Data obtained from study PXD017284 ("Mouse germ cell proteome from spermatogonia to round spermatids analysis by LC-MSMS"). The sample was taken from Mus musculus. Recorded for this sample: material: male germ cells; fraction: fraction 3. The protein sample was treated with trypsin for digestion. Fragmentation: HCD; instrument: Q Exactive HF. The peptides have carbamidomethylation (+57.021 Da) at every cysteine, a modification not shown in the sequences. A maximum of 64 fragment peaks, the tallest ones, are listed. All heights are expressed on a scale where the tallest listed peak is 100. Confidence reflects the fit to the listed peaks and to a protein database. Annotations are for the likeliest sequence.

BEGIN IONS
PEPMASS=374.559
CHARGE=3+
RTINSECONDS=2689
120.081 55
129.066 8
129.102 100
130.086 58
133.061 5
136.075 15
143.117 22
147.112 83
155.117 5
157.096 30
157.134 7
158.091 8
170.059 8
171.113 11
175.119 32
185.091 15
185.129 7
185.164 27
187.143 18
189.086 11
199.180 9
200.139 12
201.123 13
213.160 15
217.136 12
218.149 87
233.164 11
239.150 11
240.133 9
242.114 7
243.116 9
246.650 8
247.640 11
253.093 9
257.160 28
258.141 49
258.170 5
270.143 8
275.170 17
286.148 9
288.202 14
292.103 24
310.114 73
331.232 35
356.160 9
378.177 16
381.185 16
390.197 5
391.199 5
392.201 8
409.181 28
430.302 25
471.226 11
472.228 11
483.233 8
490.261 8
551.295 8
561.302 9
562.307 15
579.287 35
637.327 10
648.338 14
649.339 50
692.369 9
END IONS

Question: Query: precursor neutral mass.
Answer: The calculation (m/z − 1.00728) × 3 returns 1120.655 Da.

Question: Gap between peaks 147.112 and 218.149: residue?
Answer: Taking the difference yields 71.037, in agreement with alanine (A), residue mass 71.037.

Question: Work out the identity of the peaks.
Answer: y1 +K (147.112), y2 +A (218.149), y3 +I (331.232), y4 +V (430.302), b3 +GDH (310.114), b4 +V (409.181), b6 +IG (579.287), b7 +I (692.369), y1-H2O (129.102), y1-NH3 (130.086), y2-H2O (200.139), y2-NH3 (201.123), b3-H2O (292.103), a4 (381.185), a6 (551.295)

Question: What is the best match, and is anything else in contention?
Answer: GDHVIGIVIAK (secure)